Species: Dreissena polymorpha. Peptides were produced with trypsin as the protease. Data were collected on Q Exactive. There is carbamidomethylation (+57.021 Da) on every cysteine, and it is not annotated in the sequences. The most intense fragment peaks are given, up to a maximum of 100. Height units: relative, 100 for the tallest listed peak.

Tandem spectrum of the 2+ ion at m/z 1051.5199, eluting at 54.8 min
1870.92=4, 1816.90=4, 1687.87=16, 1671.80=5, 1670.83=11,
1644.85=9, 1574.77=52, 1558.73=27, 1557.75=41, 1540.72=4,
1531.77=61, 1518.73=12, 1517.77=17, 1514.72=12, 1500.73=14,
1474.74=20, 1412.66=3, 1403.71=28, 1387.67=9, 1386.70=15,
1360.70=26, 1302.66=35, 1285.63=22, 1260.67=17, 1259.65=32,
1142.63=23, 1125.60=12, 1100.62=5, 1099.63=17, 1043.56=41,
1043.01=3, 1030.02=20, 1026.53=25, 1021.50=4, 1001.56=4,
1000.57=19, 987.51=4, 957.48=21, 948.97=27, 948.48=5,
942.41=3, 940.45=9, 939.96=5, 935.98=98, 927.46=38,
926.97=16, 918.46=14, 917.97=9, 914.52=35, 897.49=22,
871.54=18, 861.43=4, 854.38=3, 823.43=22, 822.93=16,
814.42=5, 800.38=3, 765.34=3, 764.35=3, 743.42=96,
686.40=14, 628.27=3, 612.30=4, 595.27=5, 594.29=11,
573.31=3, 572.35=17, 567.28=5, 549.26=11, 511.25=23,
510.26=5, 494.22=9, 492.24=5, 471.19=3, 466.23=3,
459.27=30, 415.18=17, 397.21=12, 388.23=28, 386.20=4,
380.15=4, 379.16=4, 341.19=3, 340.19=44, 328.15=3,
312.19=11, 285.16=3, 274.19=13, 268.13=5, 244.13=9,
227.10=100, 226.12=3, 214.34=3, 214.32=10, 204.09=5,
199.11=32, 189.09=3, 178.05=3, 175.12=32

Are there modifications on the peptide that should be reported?
Yes, namely carbamylation on K12.

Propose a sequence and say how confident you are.
#1 STPELGNTCVEK[Carbamyl]GNLANVR 0.90

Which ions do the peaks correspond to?
* 175.12 = y1 +R
* 274.19 = y2 +V
* 388.23 = y3 +N
* 459.27 = y4 +A
* 572.35 = y5 +L
* 686.40 = y6 +N
* 743.42 = y7 +G
* 914.52 = y8 +K[Carbamyl]
* 1043.56 = y9 +E
* 1142.63 = y10 +V
* 1302.66 = y11 +C
* 1403.71 = y12 +T
* 1517.77 = y13 +N
* 1574.77 = y14 +G
* 1687.87 = y15 +L
* 1816.90 = y16 +E
* 957.48 = y17^2 +P
* 189.09 = b2 +ST
* 415.18 = b4 +PE
* 800.38 = b8
* 897.49 = y8-NH3
* 1026.53 = y9-NH3
* 1125.60 = y10-NH3
* 1285.63 = y11-NH3
* 1500.73 = y13-NH3
* 1557.75 = y14-NH3
* 1670.83 = y15-NH3
* 948.48 = y17-H2O^2
* 948.97 = y17-NH3^2
* 268.13 = b3-H2O
* 510.26 = b5-H2O
* 567.28 = b6-H2O
* 942.41 = b9-H2O
* 1043.01 = precursor-NH3^2
* 199.11 = int. TP
* 227.10 = int. PE
* 285.16 = int. LGN
* 328.15 = int. TPE
* 340.19 = int. PEL
* 386.20 = int. LGNT
* 397.21 = int. PELG
* 511.25 = int. PELGN
* 612.30 = int. PELGNT

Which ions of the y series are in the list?
y1, y2, y3, y4, y5, y6, y7, y8, y9, y10, y11, y12, y13, y14, y15, y16 and y17.

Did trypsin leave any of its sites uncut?
None.